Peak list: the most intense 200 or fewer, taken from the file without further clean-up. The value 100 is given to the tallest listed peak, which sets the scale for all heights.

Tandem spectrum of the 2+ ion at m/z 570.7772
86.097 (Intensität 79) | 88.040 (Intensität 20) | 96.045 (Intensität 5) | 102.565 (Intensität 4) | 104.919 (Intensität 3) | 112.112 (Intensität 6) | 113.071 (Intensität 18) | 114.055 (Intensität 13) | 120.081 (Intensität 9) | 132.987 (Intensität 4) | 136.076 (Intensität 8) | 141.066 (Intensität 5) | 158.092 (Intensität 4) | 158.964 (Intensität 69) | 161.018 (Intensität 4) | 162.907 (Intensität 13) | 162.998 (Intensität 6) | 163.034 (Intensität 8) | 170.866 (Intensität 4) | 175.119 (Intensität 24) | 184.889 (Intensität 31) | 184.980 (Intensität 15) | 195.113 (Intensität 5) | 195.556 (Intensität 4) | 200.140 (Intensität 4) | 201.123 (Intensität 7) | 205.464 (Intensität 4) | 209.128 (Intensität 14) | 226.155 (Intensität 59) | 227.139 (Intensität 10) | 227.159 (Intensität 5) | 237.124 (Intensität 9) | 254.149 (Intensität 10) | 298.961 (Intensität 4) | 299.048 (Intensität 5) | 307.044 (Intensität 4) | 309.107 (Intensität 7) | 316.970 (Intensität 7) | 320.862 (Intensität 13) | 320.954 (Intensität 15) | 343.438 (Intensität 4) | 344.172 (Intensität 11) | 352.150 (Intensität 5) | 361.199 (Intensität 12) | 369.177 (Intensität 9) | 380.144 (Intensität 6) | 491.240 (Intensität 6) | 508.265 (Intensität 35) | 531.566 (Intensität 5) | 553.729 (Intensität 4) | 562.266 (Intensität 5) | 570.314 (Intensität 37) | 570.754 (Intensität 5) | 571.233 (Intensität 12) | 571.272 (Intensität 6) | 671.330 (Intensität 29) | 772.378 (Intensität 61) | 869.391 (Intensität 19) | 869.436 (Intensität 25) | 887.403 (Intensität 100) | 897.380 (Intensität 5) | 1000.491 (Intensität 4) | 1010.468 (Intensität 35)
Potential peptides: {"(+26.02)-NLDTYFWR": "fairly confident, 85%"}
Modified residues: an acetaldehyde adduct on the N-terminus
Calculated mass: 1139.5400 Da
Mass error: -0.1 ppm
Intensity explained: 56%
Cleavages seen: 7 of 7
Protein's organism: Candidatus Nitrosocaldus
Neutral mass: 1139.540 Da
Order not shown by the fragments: none
Assigned peaks: 175.119: y1 | 361.199: y2 | 508.265: y3 | 671.330: y4 | 772.378: y5 | 887.403: y6 | 1000.491: y7 | 141.066: b1 | 254.149: b2 | 369.177: b3 | 158.092: y1-NH3 | 344.172: y2-NH3 | 491.240: y3-NH3 | 869.391: y6-H2O | 237.124: b2-NH3 | 352.150: b3-NH3 | 113.071: a1 | 226.155: a2 | 562.266: precursor-NH3++ | 380.144: internal DTY | 86.097: imm(L/I) | 88.040: imm(D) | 120.081: imm(F) | 136.076: imm(Y) | 227.159: a2 isotope

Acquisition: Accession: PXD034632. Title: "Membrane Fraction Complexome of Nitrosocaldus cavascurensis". The sample was taken from Candidatus Nitrosocaldus cavascurensis. Sample conditions: material: cell membrane fraction; medium: freshwater medium with 1 mM ammonium chloride and 1 mM pyruvate; setting: bioreactor batch culture at 68 °C, pH 7.0; extract: n-dodecyl-beta-D-maltoside solubilized membrane proteins, blue-native PAGE gel bands. Digest: trypsin. Mass spectrometer used: Q Exactive HF. Fragment peaks have been charge-reduced to 1+ wherever their charge could be determined.